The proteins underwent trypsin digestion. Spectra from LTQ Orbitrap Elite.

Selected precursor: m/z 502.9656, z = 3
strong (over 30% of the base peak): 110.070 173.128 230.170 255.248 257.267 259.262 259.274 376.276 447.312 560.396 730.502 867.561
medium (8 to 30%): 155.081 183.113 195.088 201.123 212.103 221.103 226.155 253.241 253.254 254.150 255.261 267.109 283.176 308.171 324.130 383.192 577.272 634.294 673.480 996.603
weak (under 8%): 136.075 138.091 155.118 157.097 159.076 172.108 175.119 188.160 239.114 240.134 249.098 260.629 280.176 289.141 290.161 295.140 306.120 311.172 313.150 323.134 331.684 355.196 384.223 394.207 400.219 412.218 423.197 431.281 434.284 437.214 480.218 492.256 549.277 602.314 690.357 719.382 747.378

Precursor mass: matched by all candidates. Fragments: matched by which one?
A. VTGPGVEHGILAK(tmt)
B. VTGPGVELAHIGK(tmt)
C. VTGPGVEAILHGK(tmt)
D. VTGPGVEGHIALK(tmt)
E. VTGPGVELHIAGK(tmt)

A
The number of matched b and y ions is 11 for A, 7 for B, 7 for C, 9 for D and 7 for E.

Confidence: 99%
Peak identities:
m/z 730.502: y5
m/z 560.396: y3
m/z 447.312: y2
m/z 376.276: y1
m/z 173.128: a2
m/z 230.170: intact tag
m/z 110.070: imm(H)
m/z 867.561: y6
m/z 673.480: y4
m/z 155.081: int. GP
m/z 212.103: int. GPG
m/z 577.272: int. PGVEHG
m/z 324.130: int. EHG
m/z 267.109: int. EH
m/z 195.088: int. HG
m/z 201.123: b2
m/z 254.150: int. PGV
m/z 308.171: int. HGI
m/z 183.113: b2-H2O
m/z 383.192: int. PGVE
m/z 996.603: y7
m/z 249.098: int. EH-H2O
m/z 434.284: y6(2+)
m/z 240.134: b3-H2O
m/z 306.120: int. EHG-H2O
m/z 313.150: int. TGPG
m/z 423.197: int. GVEH
m/z 355.196: b4
m/z 412.218: b5
m/z 384.223: a5
m/z 437.214: int. EHGI
m/z 239.114: int. EH-CO
m/z 157.097: int. GV
m/z 394.207: b5-H2O
m/z 311.172: int. GPGV
m/z 159.076: int. TG